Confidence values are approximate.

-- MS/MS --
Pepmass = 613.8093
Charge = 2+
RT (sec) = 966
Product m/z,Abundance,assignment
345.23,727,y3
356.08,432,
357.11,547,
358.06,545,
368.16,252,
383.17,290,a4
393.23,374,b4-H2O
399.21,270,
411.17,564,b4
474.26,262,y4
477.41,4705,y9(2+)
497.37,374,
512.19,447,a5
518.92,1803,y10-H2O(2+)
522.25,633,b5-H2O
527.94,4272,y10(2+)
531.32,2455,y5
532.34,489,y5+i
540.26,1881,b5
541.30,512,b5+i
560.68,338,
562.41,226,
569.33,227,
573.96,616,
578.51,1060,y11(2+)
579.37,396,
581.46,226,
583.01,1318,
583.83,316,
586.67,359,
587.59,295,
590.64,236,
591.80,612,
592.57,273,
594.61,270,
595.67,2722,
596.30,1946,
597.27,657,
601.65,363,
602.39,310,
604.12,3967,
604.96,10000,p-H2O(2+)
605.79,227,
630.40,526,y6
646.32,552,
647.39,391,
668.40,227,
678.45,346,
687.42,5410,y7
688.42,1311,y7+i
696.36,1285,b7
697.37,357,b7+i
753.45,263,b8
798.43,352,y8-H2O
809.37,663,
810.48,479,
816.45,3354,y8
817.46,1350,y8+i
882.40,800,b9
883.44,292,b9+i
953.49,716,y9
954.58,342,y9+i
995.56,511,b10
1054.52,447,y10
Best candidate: ATTHEGVGEIGR
Estimated confidence: 99%
Modified residues: none | Formula: C50H83N17O19 | Calculated monoisotopic mass: 1225.6051 Da | Matched intensity: 69% | Precursor neutral mass: 1225.604 Da | Residues the ladder does not order: G11-R12

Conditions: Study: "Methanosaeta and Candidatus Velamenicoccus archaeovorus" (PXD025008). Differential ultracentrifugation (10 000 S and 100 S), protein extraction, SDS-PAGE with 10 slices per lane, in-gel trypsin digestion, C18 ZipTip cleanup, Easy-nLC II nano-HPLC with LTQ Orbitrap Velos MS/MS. Sample details: run type: fraction series; organism: Methanosaeta and Candidatus Velamenicoccus archaeovorus (enrichment culture); material: cells; medium: methanogenic medium with limonene as carbon source; fraction: gel slice 10. Digestion: trypsin. Fragmentation was carried out by CID, with LTQ Orbitrap Velos as the instrument. The fragment scans are low resolution (about ±0.5 m/z).